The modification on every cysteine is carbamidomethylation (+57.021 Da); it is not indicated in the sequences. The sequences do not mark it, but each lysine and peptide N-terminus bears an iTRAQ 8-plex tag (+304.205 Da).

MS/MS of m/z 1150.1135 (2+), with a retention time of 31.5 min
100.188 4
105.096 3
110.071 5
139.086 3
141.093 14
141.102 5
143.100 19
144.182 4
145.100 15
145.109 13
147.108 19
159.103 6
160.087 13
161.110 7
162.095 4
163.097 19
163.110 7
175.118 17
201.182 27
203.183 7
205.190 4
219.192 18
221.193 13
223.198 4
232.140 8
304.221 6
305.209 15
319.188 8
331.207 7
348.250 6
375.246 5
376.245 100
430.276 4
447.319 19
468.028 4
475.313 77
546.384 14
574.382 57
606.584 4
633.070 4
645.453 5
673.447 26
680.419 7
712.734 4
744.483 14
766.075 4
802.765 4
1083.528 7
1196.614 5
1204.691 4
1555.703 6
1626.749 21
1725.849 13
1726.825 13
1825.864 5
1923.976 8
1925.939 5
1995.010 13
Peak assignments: 175.118 -> y1 +R, 232.140 -> y2 +G, 331.207 -> y3 +V, 430.276 -> y4 +V, 680.419 -> y6 +IH, 1083.528 -> y10, 1196.614 -> y11 +L, 1626.749 -> y15, 1725.849 -> y16 +V, 1923.976 -> y18 +VV, 376.245 -> b1 +A, 475.313 -> b2 +V, 574.382 -> b3 +V, 673.447 -> b4 +V, 744.483 -> b5 +A, 348.250 -> a1, 447.319 -> a2, 546.384 -> a3, 645.453 -> a4, 110.071 -> Imm-H, 305.209 -> intact tag
Top hit: AVVVACAQLGCGEIHVVGR
Match probability: 99%
Other contenders: none
Mods: only the fixed ones | Elemental formula: C91[13C]7H167N30[15N]O28S2 | Monoisotopic mass: 2298.2243 Da | Intensity explained: 58% | Backbone bonds with an ion: 12 of 18 | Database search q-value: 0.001 | Protein match: Shikimate dehydrogenase (NADP(+)) (aroE, B0JPM6) | Position in protein: 139-157 | Measured neutral mass: 2298.212 Da | Residues whose order the peaks leave open: C6-Q8, G10-E13, I14-H15

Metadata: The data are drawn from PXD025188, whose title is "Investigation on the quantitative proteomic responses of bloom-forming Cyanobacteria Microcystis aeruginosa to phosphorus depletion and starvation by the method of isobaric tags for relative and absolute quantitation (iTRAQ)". This sample is of Microcystis aeruginosa origin. The study asks how phosphorus limitation changes the proteome of the bloom-forming cyanobacterium Microcystis aeruginosa FACHB-905 and its microcystin production. Cultures were grown for 7 days at 5.4, 0.054 or 0 mg/L phosphorus, and biological replicates were combined in one 8-plex iTRAQ experiment. The runs are the 15 SCX fractions of that single labelled mixture. Experimental condition: strain: FACHB-905; material: cells; medium: BG-11 with varied phosphorus; time: 7 days; mixed conditions: phosphorus 5.4 mg/L (2 replicates), 0.054 mg/L (3 replicates), 0 mg/L (3 replicates); fraction: SCX fraction 10. enzyme=trypsin. The measurements used Q Exactive HF as the mass spectrometer and HCD for fragmentation.